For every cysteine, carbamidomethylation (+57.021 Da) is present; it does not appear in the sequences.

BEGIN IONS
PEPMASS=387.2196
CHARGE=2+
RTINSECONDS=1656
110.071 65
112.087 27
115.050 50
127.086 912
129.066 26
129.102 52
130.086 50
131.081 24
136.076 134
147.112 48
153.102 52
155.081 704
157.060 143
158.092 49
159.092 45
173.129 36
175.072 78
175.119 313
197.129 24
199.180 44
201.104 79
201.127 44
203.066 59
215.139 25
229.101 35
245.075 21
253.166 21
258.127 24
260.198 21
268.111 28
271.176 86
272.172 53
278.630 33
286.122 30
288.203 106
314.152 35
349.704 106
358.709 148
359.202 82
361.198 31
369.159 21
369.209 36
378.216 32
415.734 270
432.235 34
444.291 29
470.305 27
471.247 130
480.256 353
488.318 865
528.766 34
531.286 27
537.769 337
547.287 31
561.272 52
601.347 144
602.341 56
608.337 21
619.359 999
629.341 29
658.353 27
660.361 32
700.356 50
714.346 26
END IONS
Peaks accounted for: [(175.119, "y1 +R"), (288.203, "y2 +L"), (488.318, "y4 +TV"), (619.359, "y5 +M"), (358.709, "y6++ +P"), (155.081, "b2 +GP"), (286.122, "b3 +M"), (158.092, "y1-NH3"), (271.176, "y2-NH3"), (470.305, "y4-H2O"), (601.347, "y5-H2O"), (349.704, "y6-H2O++"), (268.111, "b3-H2O"), (369.159, "b4-H2O"), (127.086, "a2"), (258.127, "a3"), (378.216, "precursor-H2O++"), (201.104, "internal PM-CO"), (229.101, "internal PM"), (112.087, "R-NH3 immonium")]
Interpretation: GPMTVLR
Estimated probability: 98%
Mods: none; Molecular formula: C33H60N10O9S; Precursor error: -2.5 ppm; Matched intensity: 62%; Bond coverage: 5 of 6; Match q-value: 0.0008; Observed mass: 772.425 Da; Order taken from the database: T4-V5

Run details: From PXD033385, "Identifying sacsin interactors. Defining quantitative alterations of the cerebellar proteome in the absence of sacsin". Organisms in this study: Homo sapiens and Mus musculus. Proteolysis was carried out with trypsin. Frag. method: HCD.